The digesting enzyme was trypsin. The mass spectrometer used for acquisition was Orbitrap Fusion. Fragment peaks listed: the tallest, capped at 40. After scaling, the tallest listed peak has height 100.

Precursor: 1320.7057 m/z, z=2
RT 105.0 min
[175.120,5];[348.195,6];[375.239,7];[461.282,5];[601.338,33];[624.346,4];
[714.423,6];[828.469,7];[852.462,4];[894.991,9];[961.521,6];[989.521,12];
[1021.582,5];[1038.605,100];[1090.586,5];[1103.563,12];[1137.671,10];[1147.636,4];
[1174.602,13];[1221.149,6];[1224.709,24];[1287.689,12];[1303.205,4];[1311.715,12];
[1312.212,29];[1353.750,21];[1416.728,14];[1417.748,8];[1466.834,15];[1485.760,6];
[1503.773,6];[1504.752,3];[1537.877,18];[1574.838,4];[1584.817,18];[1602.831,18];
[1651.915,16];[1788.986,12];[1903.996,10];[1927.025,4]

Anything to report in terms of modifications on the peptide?
No, nothing to report.

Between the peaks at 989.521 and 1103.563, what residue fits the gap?
A difference of 114.042 is observed; it matches asparagine (N), residue mass 114.043.

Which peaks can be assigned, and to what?
y1 +R at 175.120; y3 +SL at 375.239; y5 +PE at 601.338; y6 +L at 714.423; y7 +N at 828.469; y9 +PL at 1038.605; y10 +V at 1137.671; y11 +S at 1224.709; y12 +E at 1353.750; y13 +L at 1466.834; y14 +A at 1537.877; y15 +N at 1651.915; y16 +H at 1788.986; y16++ at 894.991; y17 +D at 1903.996; y19++ +YL at 1090.586; b3 +LSF at 348.195; b4 +L at 461.282; b5 +Y at 624.346; b7 +LD at 852.462; b8 +H at 989.521; b9 +N at 1103.563; b10 +A at 1174.602; b11 +L at 1287.689; b12 +E at 1416.728; b13 +S at 1503.773; b14 +V at 1602.831; b17 +PLN at 1927.025; y9-NH3 at 1021.582; b13-H2O at 1485.760; b14-H2O at 1584.817; a8 at 961.521; a14 at 1574.838; parent-H2O++ at 1311.715; parent-NH3++ at 1312.212

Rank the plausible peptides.
LSFLYLDHNALESVPLNLPESLR
Est. probability: 0.99

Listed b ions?
b3, b4, b5, b7, b8, b9, b10, b11, b12, b13, b14 and b17.

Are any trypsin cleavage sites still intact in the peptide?
None were missed.

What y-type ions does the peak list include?
y1, y3, y5, y6, y7, y9, y10, y11, y12, y13, y14, y15, y16, y17 and y19.